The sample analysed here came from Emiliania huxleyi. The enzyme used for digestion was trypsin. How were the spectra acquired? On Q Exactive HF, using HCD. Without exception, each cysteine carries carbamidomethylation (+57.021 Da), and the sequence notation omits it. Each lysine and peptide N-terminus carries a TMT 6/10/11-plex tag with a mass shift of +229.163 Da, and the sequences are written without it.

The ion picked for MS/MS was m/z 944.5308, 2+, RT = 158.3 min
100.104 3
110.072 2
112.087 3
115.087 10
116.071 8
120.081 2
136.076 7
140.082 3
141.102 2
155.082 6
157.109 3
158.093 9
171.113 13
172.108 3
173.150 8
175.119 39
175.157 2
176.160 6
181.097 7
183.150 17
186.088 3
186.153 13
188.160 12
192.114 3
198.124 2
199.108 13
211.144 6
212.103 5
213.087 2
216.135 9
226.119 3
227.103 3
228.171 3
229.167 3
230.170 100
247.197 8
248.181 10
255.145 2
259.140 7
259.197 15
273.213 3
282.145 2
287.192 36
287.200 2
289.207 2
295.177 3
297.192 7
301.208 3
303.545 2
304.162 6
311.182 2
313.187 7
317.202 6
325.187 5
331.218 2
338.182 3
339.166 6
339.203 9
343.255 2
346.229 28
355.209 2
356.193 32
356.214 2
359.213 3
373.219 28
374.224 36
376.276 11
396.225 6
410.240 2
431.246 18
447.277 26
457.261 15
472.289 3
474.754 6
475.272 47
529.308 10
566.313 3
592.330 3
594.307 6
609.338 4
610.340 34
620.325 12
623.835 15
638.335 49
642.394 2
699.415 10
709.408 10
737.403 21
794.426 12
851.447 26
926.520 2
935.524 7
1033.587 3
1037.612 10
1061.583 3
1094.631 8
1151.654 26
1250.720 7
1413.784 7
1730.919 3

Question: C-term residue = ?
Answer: Arginine, i.e. R.

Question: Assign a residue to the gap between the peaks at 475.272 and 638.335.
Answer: The gap is 163.063, which matches tyrosine (Y), residue mass 163.063.

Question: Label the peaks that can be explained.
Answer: imm(R-17) (112.087); imm(Y) (136.076); internal-GP (155.082); y1-18 (157.109); y1-17 (158.093); internal-GL (171.113); y1 (175.119); internal-PT-18 (181.097); internal-PL-28 (183.150); internal-QG (186.088); internal-PT (199.108); internal-PL (211.144); internal-GGP (212.103); whole tag (230.170); y2-17 (259.140); a1 (259.197); b1 (287.192); internal-GGPL (325.187); internal-PLQ (339.203); a2 (346.229); y3-18 (355.209); y3-17 (356.193); b2-18 (356.214); y3 (373.219); b2 (374.224); internal-GPLQ (396.225); a3 (447.277); b3-18 (457.261); y4 (472.289); b3 (475.272); y5 (529.308); a4 (610.340); b4-18 (620.325); b4 (638.335); y6 (642.394); y7 (699.415); a5 (709.408); b5 (737.403); b6 (794.426); b7 (851.447); precursor-18(2+) (935.524); a9 (1033.587); y10 (1037.612); b9 (1061.583); y11 (1094.631); y12 (1151.654); y13 (1250.720); y14 (1413.784)

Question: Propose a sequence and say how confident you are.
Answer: GSTYVGGPLQGLGVPTR - confident

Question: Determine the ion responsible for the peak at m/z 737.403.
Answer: The m/z 737.403 peak is b5, meaning the first 5 residues (GSTYV), charge 1+.